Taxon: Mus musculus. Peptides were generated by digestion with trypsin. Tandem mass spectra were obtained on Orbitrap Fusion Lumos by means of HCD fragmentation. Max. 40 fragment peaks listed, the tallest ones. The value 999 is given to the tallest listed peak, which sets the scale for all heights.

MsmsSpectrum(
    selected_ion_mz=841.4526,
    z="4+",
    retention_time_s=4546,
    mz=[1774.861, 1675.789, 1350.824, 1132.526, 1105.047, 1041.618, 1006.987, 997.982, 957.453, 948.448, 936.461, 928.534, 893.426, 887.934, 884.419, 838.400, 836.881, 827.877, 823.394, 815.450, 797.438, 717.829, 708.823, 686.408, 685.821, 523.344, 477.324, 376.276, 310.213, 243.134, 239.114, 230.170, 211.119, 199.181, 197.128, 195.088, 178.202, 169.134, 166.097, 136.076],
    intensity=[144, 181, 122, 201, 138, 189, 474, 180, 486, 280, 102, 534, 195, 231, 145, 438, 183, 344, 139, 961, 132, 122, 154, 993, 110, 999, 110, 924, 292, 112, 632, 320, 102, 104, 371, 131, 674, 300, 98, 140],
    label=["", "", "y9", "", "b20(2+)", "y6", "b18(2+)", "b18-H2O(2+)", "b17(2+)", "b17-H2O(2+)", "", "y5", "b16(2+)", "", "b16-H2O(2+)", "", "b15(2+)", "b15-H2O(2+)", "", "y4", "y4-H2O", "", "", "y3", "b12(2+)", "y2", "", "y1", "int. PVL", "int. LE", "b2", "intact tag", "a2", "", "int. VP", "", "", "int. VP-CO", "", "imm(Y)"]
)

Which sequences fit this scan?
{"HTPPDVEREPPDQSSIQVPVLLLEYFK(+229.16)": "confident, 99%"}

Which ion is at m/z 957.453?
The annotation at m/z 957.453 is b17(2+), which stands for the first 17 residues (HTPPDVEREPPDQSSIQ), charge 2+.